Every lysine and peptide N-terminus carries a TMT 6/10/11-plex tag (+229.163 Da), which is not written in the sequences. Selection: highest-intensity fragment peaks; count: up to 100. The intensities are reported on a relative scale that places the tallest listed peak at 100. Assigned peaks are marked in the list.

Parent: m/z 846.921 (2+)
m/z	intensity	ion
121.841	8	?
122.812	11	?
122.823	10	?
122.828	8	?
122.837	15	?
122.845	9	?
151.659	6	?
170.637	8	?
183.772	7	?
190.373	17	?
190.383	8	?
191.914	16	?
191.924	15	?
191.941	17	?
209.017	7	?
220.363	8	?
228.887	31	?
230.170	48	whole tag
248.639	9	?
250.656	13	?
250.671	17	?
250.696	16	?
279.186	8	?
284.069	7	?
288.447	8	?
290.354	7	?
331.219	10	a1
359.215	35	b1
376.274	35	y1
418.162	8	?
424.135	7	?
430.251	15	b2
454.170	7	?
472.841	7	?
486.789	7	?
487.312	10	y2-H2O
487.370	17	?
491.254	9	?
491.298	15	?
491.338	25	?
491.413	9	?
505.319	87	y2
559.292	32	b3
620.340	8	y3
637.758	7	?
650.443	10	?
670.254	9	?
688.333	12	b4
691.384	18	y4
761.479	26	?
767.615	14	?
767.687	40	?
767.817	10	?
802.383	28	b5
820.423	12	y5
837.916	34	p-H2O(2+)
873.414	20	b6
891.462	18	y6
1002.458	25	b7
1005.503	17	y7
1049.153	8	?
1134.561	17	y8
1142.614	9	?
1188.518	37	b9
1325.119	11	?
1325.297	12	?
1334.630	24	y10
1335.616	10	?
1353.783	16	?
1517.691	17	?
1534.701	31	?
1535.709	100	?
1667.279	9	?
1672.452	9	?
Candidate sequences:
* EAEENAEADEK, probability 0.99
Elemental formula: C64[13C]8H115N15[15N]2O29 | Calculated mass: 1691.8256 Da | Backbone bonds with an ion: 10 of 10 | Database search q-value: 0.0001 | Source protein: Chaperone protein DnaK (dnaK, A0A171J8M4) | Organism: Lacticaseibacillus rhamnosus | Observed mass: 1691.827 Da | Order not shown by the fragments: none

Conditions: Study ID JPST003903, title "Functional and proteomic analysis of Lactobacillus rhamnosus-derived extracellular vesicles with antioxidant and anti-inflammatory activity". The biological source of the sample is Lacticaseibacillus rhamnosus. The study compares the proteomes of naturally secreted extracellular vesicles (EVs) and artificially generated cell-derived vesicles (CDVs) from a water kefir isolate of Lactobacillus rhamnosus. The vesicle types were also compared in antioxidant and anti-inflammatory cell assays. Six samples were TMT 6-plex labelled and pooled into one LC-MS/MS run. The sample: strain: BS-Pro-8 (KCTC 15876BP); material: bacterial vesicles (extracellular vesicles and cell-derived vesicles, pooled); method: TMT 6-plex, nano-LC C18, Orbitrap Exploris 480; tmt channels: extracellular vesicles and cell-derived vesicles. Digestion of the proteins employed trypsin. The peptide ions were fragmented by HCD.